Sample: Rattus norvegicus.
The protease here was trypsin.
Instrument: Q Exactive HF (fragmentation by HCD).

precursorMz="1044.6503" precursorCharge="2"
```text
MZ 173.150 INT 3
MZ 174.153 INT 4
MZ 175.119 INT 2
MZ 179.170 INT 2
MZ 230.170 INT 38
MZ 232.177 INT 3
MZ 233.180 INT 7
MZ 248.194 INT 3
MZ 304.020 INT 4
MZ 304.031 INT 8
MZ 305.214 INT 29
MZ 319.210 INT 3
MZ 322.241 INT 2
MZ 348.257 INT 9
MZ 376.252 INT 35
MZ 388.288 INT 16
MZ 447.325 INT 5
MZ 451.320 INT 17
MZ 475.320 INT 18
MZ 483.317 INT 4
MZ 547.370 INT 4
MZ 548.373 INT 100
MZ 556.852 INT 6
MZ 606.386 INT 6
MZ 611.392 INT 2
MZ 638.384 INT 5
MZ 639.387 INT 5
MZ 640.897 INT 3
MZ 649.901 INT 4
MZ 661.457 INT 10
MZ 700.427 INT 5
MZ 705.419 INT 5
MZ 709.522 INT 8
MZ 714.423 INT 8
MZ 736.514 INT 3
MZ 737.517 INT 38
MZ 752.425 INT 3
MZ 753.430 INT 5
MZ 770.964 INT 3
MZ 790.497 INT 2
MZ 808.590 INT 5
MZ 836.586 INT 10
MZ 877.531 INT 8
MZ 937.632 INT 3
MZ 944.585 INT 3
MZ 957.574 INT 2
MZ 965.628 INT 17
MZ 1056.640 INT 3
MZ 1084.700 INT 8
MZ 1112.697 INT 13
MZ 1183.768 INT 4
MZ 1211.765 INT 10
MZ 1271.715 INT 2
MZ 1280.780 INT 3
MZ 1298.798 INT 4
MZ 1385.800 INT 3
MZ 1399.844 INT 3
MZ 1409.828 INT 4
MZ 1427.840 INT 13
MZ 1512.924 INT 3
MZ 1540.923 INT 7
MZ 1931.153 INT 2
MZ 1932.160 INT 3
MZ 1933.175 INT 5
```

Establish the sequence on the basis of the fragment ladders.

The precursor's neutral mass is 2087.286 Da, given m/z 1044.6503 and charge 2+.

y ladder as read from the C-terminus, with water plus a proton (19.018) as the base:
y1 451.320: +432.302 = K(+304.21)
y2 548.373: +97.053 = P
y3 661.457: +113.084 = L/I
y4 790.497: +129.040 = E
y5 877.531: +87.034 = S
Going from the last y ion to the whole peptide (MH+): 1210.76 = residues not identified by this step

b ladder from the N-terminus, baseline proton = 1.007:
b1 737.517: +736.510 = K(+304.21) with the terminal +304.21
b2 836.586: +99.069 = V
b3 965.628: +129.042 = E
b4 1112.697: +147.069 = F
b5 1211.765: +99.068 = V
b6 1298.798: +87.033 = S
b7 1427.840: +129.042 = E
b8 1540.923: +113.083 = L/I
Interval from the last b ion to the full peptide (MH+ less H2O): 529.36 = maybe K(+304.21) + P; order not shown

The peptide comes out as [+304.2071]-K[+304.2071]VEFVSELPK[+304.2071], calculated mass 2087.281 Da. The mass differences alone cannot distinguish L from I.

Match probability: 0.99
Ion assignments: 305.214 (whole tag), 451.320 (y1), 548.373 (y2), 606.386 (b5++), 640.897 (b6-H2O++), 649.901 (b6++), 661.457 (y3), 705.419 (b7-H2O++), 709.522 (a1), 714.423 (b7++), 737.517 (b1), 770.964 (b8++), 790.497 (y4), 808.590 (a2), 836.586 (b2), 877.531 (y5), 937.632 (a3), 965.628 (b3), 1084.700 (a4), 1112.697 (b4), 1183.768 (a5), 1211.765 (b5), 1280.780 (b6-H2O), 1298.798 (b6), 1399.844 (a7), 1409.828 (b7-H2O), 1427.840 (b7), 1512.924 (a8), 1540.923 (b8)